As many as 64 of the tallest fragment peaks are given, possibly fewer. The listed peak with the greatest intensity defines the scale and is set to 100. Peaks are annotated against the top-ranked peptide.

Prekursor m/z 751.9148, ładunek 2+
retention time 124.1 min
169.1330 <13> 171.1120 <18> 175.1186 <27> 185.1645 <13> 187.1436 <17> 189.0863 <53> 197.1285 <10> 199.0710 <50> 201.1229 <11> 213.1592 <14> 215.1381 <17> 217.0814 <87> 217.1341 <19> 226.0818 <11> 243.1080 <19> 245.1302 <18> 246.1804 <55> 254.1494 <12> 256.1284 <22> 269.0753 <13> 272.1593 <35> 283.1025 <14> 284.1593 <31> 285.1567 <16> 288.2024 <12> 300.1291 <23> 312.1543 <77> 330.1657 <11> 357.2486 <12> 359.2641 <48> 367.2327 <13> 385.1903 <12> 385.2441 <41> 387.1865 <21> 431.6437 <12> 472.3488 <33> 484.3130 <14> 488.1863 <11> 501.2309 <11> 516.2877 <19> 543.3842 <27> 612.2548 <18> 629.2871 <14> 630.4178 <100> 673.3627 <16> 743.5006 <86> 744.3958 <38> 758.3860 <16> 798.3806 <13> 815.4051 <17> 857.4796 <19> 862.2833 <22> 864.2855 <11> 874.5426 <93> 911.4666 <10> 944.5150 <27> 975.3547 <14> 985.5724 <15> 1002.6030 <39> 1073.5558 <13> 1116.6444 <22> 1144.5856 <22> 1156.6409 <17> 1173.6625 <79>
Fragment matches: y2 +VK 246.1804; y3 +L 359.2641; y4 +L 472.3488; y5 +A 543.3842; y6 +S 630.4178; y7 +I 743.5006; y8 +M 874.5426; y9 +Q 1002.6030; y10 +N 1116.6444; y11 +G 1173.6625; b2 +DT 217.0814; b3 +L 330.1657; b4 +G 387.1865; b5 +N 501.2309; b6 +Q 629.2871; y9-NH3 985.5724; y11-NH3 1156.6409; b2-H2O 199.0710; b3-H2O 312.1543; a2 189.0863; int. LG 171.1120; int. LV-CO 185.1645; int. TL-CO 187.1436; int. TL-H2O 197.1285; int. IS 201.1229; int. LV 213.1592; int. TL 215.1381; int. NQ 243.1080; int. MI 245.1302; int. TLG-H2O 254.1494; int. TLG 272.1593; int. LGN 285.1567; int. GNQ 300.1291; int. ISAL 385.2441
Top candidate: DTLGNQMISALLVK
How sure: 99%
Mods: none
Molecular formula: C65H115N17O21S
Mass error: -1.6 ppm
Backbone bonds with an ion: 11 of 13
Protein match: OmpR/PhoB-type domain-containing protein (SPO3454, Q5LMV8)
Residues: 201-214

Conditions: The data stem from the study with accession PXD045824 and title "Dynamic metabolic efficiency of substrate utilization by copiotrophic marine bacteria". Species listed for the study: Alteromonas macleodii and Ruegeria pomeroyi DSS-3. Experimental condition: strain: DSS-3; material: cells; medium: acetate. The proteins had been digested by trypsin. Acquisition was done on Orbitrap Fusion.